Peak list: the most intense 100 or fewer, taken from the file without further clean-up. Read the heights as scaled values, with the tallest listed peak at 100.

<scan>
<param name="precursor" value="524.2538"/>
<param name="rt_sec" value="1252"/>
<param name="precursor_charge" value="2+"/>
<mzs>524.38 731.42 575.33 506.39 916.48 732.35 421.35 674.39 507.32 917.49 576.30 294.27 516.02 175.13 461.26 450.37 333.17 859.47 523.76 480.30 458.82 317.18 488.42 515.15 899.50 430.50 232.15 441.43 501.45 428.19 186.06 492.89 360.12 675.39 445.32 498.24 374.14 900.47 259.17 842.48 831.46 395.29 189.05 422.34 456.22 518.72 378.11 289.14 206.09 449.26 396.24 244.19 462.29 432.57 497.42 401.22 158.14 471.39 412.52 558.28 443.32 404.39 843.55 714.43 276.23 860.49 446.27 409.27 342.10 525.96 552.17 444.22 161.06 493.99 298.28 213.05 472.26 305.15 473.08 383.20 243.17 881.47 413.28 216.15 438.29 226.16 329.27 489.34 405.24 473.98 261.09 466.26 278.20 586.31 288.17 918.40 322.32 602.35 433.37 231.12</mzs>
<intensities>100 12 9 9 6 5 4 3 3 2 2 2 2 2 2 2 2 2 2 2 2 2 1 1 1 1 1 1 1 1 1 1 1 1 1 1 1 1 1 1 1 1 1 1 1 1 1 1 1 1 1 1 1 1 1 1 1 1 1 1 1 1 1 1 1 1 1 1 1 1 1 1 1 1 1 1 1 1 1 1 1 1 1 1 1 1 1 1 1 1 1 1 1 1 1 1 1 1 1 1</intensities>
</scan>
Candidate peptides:
1) MGQGVNQTGR | 99%
Molecular formula: C40H70N16O15S
Calculated monoisotopic mass: 1046.4927 Da
Matched intensity: 31%
Backbone bonds with an ion: 9 of 9
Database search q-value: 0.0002
Precursor neutral mass: 1046.493 Da
Order not shown by the fragments: none
Identified fragments: y7 = 731.42; y5 = 575.33; y9 = 916.48; y7 13C = 732.35; y8-18^2 = 421.35; y6 = 674.39; y9 13C = 917.49; y5 13C = 576.30; y1 = 175.13; y4 = 461.26; y3 = 333.17; y8 = 859.47; y9^2 = 458.82; b3 = 317.18; precursor-18^2 = 515.15; y9-17 = 899.50; y8^2 = 430.50; y2 = 232.15; y6 13C = 675.39; b4 = 374.14; y9-17 13C = 900.47; y8-17 = 842.48; b2 = 189.05; b5-17 = 456.22; a3 = 289.14; y4 13C = 462.29; y1-17 = 158.14; y5-17 = 558.28; y8-17 13C = 843.55; y7-17 = 714.43; y8 13C = 860.49; a2 = 161.06

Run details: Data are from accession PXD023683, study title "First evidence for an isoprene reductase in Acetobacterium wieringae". For digestion, trypsin was used. Run on Orbitrap Fusion Lumos, fragmented with HCD. Fragments were measured at unit resolution, so match them within 0.5 m/z.